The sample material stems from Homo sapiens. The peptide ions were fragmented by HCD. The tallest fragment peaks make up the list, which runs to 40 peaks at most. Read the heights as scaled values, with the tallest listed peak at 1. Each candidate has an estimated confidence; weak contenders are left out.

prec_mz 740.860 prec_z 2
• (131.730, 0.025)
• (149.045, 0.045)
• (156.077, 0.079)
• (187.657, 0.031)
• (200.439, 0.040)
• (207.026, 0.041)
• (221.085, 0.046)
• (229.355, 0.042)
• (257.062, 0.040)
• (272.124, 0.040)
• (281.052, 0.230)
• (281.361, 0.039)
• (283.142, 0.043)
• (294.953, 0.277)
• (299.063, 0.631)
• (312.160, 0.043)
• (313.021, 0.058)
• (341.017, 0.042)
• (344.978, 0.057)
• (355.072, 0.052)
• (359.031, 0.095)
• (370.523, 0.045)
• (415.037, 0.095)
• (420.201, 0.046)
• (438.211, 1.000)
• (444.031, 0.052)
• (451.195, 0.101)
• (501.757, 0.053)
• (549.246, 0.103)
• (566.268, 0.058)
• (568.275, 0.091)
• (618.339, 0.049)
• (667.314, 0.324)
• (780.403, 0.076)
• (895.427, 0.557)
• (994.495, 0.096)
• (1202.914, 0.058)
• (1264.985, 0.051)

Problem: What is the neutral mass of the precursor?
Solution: 1479.705 Da, the result of (m/z minus 1.00728) times 2.

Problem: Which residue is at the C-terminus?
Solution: Residue: histidine (H).

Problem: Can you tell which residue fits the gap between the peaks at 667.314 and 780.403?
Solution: The peaks are 113.089 apart, matching leucine or isoleucine (L/I) with residue mass 113.084.

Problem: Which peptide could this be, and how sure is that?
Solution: EAANTVDITQPGQH (high)

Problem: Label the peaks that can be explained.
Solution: 156.077 = y1 | 272.124 = b3 | 283.142 = int(QPG) | 420.201 = y4-H2O | 438.211 = y4 | 549.246 = y5-NH3 | 566.268 = y5 | 568.275 = b6-H2O | 667.314 = y6 | 780.403 = y7 | 895.427 = y8 | 994.495 = y9

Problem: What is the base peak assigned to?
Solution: The signal at m/z 438.211 corresponds to y4, namely the last 4 residues (PGQH), charge 1+.

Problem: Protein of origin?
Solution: Regulator of G-protein signaling 9 (RGS9, O75916), residues 460 to 473.

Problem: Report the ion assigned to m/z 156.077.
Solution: The peak at m/z 156.077 is assigned to y1, which represents the last residue (H), charge 1+.

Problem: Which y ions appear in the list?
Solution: y1, y4, y5, y6, y7, y8 and y9.